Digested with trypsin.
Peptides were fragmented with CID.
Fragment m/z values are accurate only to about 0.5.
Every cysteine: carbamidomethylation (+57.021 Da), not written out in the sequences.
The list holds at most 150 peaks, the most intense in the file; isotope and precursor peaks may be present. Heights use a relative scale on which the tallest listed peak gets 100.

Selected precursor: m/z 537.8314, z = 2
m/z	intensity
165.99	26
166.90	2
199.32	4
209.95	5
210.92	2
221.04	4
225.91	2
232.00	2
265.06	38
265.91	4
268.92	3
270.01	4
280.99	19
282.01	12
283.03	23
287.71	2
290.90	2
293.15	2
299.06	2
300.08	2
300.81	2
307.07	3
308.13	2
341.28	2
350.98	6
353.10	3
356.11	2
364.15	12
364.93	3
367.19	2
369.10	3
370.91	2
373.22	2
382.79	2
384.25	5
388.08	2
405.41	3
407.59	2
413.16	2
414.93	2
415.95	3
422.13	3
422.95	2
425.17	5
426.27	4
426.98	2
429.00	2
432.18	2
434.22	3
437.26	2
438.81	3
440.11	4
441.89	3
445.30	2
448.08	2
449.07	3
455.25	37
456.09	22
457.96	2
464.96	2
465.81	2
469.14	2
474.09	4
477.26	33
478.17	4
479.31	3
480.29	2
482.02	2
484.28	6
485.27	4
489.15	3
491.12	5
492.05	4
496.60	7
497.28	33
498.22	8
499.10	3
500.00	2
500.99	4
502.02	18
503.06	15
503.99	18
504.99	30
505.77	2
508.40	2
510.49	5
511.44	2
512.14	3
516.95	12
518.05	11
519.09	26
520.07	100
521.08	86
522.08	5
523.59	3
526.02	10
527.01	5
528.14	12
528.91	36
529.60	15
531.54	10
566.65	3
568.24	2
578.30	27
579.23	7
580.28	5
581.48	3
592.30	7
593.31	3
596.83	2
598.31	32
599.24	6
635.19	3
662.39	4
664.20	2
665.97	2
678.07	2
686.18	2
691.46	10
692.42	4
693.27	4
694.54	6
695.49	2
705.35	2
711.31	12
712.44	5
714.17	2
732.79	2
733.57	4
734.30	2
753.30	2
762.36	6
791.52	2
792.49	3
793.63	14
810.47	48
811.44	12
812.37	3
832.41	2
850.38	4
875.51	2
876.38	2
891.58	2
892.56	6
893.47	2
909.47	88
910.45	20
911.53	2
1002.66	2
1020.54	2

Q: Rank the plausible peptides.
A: IGNVLTLVVF
Match confidence: high, 99%

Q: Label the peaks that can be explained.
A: 165.99 is y1 +F | 265.06 is y2 +V | 364.15 is y3 +V | 477.26 is y4 +L | 578.30 is y5 +T | 691.46 is y6 +L | 384.25 is b4 | 497.28 is b5 +L | 598.31 is b6 +T | 711.31 is b7 +L | 810.47 is b8 +V | 909.47 is b9 +V | 792.49 is b8-18 | 891.58 is b9-18 | 892.56 is b9-17 | 528.91 is parent-18(2+) | 478.17 is y4+i | 498.22 is b5+i | 579.23 is y5+i | 599.24 is b6+i | 692.42 is y6+i | 712.44 is b7+i | 811.44 is b8+i | 893.47 is b9-17+i | 910.45 is b9+i

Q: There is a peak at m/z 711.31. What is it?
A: The signal at m/z 711.31 is annotated b7: the first 7 residues (IGNVLTL), charge 1+.

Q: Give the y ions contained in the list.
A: y1, y2, y3, y4, y5 and y6.